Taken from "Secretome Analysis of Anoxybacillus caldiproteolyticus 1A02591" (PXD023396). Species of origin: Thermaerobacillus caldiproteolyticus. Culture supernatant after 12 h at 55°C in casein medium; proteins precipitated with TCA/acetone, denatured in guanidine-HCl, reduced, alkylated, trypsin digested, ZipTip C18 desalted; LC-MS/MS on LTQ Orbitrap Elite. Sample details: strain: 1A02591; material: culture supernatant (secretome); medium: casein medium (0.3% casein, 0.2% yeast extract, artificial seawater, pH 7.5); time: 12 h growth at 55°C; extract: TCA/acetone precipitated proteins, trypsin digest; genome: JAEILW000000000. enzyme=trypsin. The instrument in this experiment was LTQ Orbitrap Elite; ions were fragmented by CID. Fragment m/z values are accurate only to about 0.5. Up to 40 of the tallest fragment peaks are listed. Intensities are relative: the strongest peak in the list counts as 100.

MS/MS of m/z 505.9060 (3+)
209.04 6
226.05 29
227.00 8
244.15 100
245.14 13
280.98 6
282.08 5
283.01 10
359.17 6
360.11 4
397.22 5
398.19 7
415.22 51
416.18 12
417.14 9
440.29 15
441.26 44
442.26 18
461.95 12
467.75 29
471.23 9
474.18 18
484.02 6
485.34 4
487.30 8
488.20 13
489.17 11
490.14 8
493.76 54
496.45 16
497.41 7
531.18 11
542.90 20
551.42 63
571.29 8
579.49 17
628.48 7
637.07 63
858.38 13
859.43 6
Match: DKDGDGLREDPNGK (confidence 0.90)
Molecular formula: C60H98N20O26
Calculated monoisotopic mass: 1514.6961 Da
Mass error: +0.0 ppm
Share of listed intensity explained: 58%
Cleavages seen: 5 of 13
Species: Thermaerobacillus caldiproteolyticus
Neutral mass: 1514.696 Da
Residues the ladder does not order: G4-D5, G6-D10, P11-K14
Assigned peaks:
| m/z | ion |
|---|---|
| 415.22 | y4 |
| 579.49 | y11^2 |
| 637.07 | y12^2 |
| 467.75 | y13^3 |
| 244.15 | b2 |
| 359.17 | b3 |
| 531.18 | b5 |
| 551.42 | b10^2 |
| 397.22 | y4-H2O |
| 226.05 | b2-H2O |
| 571.29 | b6-NH3 |
| 493.76 | b9^2 or y9^2 |